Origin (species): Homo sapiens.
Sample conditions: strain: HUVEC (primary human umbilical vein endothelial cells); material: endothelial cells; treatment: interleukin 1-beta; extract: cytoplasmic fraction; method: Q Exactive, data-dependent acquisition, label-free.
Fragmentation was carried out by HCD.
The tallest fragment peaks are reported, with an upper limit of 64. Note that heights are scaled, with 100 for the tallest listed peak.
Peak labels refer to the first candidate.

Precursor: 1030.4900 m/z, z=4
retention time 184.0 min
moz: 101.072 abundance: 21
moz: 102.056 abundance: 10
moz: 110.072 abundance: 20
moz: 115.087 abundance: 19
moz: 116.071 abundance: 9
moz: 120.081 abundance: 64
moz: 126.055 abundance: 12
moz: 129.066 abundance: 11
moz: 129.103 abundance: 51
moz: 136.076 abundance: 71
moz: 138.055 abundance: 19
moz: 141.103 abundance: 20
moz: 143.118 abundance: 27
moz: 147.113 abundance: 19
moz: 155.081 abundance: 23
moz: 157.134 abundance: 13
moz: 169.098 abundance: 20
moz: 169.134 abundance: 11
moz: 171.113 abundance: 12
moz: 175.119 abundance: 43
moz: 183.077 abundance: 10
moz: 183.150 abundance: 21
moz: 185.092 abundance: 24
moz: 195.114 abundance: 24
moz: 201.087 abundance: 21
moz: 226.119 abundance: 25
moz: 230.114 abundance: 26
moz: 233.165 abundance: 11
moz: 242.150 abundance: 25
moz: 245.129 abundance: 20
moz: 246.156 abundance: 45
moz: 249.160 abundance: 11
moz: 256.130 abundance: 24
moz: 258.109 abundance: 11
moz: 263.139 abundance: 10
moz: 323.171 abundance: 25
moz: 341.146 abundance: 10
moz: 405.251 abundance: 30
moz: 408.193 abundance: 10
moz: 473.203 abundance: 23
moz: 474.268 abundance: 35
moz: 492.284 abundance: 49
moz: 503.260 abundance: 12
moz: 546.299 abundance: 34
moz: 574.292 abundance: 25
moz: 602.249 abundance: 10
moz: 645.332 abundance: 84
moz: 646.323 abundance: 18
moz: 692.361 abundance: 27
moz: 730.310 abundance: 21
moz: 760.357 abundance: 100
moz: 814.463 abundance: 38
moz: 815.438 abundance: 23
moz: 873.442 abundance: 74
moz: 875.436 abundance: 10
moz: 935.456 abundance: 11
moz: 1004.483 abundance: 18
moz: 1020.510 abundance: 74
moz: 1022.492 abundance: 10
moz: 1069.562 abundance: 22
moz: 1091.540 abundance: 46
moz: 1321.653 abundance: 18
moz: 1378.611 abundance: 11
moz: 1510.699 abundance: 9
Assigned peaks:
ion	m/z
y1 +R	175.119
y2 +A	246.156
y4 +QE	503.260
y5 +A	574.292
y6 +A	645.332
y6++	323.171
y7 +D	760.357
y8 +I	873.442
y9 +F	1020.510
y10 +A	1091.540
b2 +EA	201.087
b7	692.361
b2-H2O	183.077
a1	102.056
AP-CO internal	141.103
AP internal	169.098
SP internal	185.092
PP internal	195.114
PQ internal	226.119
QT internal	230.114
PAS internal	256.130
EQ internal	258.109
PPPL internal	405.251
PPYD internal	473.203
PPPLS internal	492.284
PPYDE internal	602.249
imm. Q	101.072
imm. F	120.081
imm. Y	136.076
Proposed sequence: EAPPPLSPPQPASPAEEDKMPPYDEQTQAFIDAAQEAR [good, 90%]
Mods: none | Formula: C180H272N46O63S | Theoretical neutral mass: 4117.9215 Da | Matched intensity: 62% | Cleavages seen: 11 of 37 | Source protein: Glucosidase 2 subunit beta (PRKCSH, P14314) | Residues: 337-374 | Species: Homo sapiens | Observed mass: 4117.931 Da | Residues the ladder does not order: E1-A2, P3-S7, P8-Q28, Q35-E36